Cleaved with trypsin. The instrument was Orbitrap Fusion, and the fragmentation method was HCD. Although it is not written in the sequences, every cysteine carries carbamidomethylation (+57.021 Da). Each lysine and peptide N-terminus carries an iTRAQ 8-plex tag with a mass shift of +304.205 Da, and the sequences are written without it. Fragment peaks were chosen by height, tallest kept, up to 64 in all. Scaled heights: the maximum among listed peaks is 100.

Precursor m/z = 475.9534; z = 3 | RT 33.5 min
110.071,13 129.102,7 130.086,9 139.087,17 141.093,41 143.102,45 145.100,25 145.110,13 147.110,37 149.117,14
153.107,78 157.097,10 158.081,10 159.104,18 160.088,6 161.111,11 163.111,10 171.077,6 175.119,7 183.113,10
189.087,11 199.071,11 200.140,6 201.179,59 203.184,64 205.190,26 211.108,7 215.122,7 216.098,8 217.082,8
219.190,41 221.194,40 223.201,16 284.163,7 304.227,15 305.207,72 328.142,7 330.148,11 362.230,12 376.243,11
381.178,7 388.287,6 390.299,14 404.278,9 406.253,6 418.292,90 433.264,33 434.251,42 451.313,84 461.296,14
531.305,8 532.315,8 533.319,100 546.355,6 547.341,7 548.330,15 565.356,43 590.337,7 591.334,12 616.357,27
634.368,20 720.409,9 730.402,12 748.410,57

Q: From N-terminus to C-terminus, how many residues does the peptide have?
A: Residue count: 7.

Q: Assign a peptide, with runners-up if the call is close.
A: IDTNLNK (confident)

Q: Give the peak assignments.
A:
451.313	y1
565.356	y2
418.292	b1
533.319	b2
634.368	b3
748.410	b4
548.330	y2-NH3
616.357	b3-H2O
730.402	b4-H2O
390.299	a1
720.409	a4
305.207	cleaved tag

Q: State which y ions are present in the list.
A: y1 and y2.

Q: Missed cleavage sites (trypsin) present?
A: No site was missed.

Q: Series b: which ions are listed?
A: b1, b2, b3 and b4.

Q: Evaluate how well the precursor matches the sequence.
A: The calculated m/z comes out at 475.9556, for an error of -4.5 ppm.